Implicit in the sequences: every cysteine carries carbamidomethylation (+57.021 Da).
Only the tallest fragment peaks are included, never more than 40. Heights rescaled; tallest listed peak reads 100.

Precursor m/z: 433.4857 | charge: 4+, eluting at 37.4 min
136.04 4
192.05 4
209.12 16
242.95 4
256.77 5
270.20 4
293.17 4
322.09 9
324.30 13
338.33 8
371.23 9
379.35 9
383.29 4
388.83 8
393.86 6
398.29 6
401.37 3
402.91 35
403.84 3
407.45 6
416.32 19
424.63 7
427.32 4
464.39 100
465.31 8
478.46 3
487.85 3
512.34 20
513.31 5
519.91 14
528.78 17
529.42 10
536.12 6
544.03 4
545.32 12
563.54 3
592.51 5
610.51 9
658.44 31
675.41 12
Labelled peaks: 464.39 is y8++, 402.91 is b6++, 658.44 is b5-NH3, 512.34 is b4, 528.78 is y9++, 519.91 is b13+++ or y9-H2O++, 545.32 is b9++, 675.41 is b5, 379.35 is y6++, 610.51 is y10++, 371.23 is y3, 338.33 is b5++, 513.31 is b4 iso1, 256.77 is b4++, 136.04 is Y immonium, 270.20 is b2, 383.29 is b3
Peptide call: LRLEYEGLDRDPVR
Confidence in the match: 0.99
Modified residues: none
Chemical formula: C75H123N23O24
Theoretical neutral mass: 1729.9111 Da
Precursor mass error: +1.5 ppm
Bonds covered: 8 of 13
From protein: Protein RhsD (H641_09733, U1ETF4)
Position in protein: 268-281
Organism: Cutibacterium granulosum
Observed mass: 1729.914 Da
Order not shown by the fragments: L1-R2, G7-L8, R10-D11, P12-R14

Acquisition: Derived from Cutibacterium granulosum DSM 20700. Peptides were generated by digestion with trypsin. The spectra come from Orbitrap Fusion Lumos, and fragmentation was by CID. Fragment tolerance: 0.5 m/z.